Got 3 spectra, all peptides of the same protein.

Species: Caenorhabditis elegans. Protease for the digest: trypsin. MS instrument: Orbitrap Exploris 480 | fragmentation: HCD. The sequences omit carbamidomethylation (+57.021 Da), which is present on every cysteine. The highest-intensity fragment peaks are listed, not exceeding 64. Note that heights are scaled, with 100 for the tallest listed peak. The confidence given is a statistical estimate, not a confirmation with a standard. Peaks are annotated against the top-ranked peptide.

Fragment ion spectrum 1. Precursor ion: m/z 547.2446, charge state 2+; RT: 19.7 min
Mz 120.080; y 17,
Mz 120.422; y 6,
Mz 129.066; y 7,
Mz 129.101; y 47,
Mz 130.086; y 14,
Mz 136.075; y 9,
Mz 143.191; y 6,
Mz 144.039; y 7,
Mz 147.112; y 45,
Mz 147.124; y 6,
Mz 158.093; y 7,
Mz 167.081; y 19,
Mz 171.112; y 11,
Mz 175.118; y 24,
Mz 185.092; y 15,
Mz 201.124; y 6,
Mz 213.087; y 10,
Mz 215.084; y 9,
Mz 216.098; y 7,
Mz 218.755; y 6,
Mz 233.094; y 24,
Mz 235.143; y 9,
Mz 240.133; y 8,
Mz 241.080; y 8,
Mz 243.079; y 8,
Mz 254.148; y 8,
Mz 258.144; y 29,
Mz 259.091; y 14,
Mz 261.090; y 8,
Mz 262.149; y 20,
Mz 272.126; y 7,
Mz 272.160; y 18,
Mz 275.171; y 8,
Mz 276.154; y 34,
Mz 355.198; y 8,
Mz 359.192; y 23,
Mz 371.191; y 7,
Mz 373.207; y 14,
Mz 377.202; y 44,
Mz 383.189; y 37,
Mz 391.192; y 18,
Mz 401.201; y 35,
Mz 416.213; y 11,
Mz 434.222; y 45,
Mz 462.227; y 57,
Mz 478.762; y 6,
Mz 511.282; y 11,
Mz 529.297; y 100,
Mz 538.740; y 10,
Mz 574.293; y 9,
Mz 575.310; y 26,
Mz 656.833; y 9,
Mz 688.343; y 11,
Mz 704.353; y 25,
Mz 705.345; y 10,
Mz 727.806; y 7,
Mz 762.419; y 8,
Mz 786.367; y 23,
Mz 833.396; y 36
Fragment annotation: y1+ +R (175.12) | y2+ +S (262.15) | y3+ +E (391.19) | y4+ +A (462.23) | y5+ +L (575.31) | y6+ +E (704.35) | y7+ +E (833.40) | b2+ +EM (261.09) | y1-NH3+ (158.09) | b2-H2O+ (243.08) | a2+ (233.09) | internal LAES (401.20)
Proposed peptides:
#1 EMEELAESR (near certain)

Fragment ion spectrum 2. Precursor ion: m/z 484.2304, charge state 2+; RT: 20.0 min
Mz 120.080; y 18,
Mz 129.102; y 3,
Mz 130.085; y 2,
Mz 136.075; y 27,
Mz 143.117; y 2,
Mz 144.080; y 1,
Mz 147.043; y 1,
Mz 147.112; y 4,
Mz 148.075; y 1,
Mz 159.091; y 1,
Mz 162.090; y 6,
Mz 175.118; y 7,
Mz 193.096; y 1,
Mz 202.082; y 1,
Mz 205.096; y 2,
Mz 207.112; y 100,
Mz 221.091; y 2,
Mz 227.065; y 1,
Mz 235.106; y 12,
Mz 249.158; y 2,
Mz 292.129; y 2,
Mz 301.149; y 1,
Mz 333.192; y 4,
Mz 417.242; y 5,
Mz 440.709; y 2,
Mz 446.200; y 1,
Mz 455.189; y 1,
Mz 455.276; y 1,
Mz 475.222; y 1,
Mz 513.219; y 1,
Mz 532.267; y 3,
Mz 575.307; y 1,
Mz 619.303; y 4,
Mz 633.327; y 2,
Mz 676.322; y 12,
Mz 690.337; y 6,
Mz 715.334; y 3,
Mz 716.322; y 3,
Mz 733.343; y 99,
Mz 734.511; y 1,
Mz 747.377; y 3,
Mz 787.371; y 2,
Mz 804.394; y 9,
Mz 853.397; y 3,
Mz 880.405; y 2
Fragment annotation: y1+ +R (175.12) | y3+ +LE (417.24) | y4+ +D (532.27) | y5+ +S (619.30) | y6+ +G (676.32) | y7+ +G (733.34) | y8+ +F (880.41) | y8++ (440.71) | b2+ +SF (235.11) | b3+ +G (292.13) | y5-H2O++ (301.15) | y7-H2O+ (715.33) | y7-NH3+ (716.32) | a2+ (207.11) | precursor-H2O++ (475.22) | internal GGS (202.08) | internal FG (205.10) | imm. F (120.08)
Proposed peptides:
#1 SFGGSDLER (very likely)

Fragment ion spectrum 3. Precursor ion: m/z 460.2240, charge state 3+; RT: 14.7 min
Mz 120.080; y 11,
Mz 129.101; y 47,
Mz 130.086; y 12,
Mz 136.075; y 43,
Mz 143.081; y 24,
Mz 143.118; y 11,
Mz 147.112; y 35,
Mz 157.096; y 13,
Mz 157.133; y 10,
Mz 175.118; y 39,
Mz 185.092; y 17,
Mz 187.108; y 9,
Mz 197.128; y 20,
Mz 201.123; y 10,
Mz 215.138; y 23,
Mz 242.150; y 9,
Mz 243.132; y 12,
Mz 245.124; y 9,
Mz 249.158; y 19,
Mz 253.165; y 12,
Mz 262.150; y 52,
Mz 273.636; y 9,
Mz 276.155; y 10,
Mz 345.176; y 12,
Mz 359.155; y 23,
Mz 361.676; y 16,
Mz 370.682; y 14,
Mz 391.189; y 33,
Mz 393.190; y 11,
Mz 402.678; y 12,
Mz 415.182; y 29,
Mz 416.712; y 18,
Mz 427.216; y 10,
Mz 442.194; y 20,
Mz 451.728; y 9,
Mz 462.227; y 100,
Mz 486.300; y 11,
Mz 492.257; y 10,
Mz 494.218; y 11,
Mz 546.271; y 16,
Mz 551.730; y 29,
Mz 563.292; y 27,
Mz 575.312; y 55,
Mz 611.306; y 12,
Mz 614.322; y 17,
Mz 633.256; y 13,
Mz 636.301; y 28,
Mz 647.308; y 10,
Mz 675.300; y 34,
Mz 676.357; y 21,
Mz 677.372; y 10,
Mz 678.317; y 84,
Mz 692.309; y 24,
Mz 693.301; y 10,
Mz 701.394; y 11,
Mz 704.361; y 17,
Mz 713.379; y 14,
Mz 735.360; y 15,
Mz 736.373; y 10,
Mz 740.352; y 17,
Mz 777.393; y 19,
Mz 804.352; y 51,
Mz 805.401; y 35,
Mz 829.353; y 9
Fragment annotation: y1+ +R (175.12) | y2+ +S (262.15) | y3+ +E (391.19) | y4+ +A (462.23) | y5+ +L (575.31) | y6+ +E (704.36) | b4+ (546.27) | b4++ (273.64) | b5+ +E (675.30) | b6+ +E (804.35) | b6++ (402.68) | y2-NH3+ (245.12) | b2-NH3+ (253.17) | b6-CH4SO+ (740.35)
Proposed peptides:
#1 IREM[+15.9949]EELAESR (near certain)

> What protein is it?
Mitochondrial import receptor subunit tomm-70 (tomm-70, Q02335).

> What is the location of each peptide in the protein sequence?
SFGGSDLER (34-42), IREMEELAESR (419-429), EMEELAESR (421-429).

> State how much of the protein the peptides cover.
4% of the protein: 20 of 569 residues.